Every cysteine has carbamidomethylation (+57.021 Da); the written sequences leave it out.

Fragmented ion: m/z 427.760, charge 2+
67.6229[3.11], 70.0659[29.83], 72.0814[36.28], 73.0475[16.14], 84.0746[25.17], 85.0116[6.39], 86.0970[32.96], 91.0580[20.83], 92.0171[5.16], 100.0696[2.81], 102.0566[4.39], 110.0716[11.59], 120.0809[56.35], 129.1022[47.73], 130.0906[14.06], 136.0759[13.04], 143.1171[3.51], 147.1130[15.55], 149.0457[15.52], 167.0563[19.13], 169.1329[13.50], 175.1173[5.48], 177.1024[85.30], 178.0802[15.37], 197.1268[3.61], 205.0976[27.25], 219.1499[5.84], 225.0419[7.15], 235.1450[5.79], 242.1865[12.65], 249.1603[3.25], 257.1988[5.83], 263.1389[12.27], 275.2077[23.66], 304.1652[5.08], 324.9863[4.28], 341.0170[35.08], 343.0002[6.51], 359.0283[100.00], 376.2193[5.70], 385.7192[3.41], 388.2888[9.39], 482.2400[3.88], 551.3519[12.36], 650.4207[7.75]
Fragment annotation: y1+ = 147.11, y2+ = 275.21, y3+ = 388.29, y4+ = 551.35, y5+ = 650.42, b2+ = 205.10, b3+ = 304.17, y1-H2O+ = 129.10, y2-H2O+ = 257.20, a2+ = 177.10, internal-VY-CO = 235.15, internal-LK = 242.19, internal-VY = 263.14, imm(V) = 72.08, imm(L/I) = 86.10, imm(F) = 120.08, imm(Y) = 136.08
ID: GFVYLKK
Confidence in the match: 99%
Theoretical neutral mass: 853.5062 Da; Bonds covered: 5 of 6; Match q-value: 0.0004; Observed mass: 853.505 Da; Residues whose order the peaks leave open: G1-F2

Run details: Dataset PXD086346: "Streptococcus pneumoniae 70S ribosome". The sample derives from Streptococcus pneumoniae TIGR4. Enzyme used for proteolysis: trypsin. Instrument: Q Exactive HF.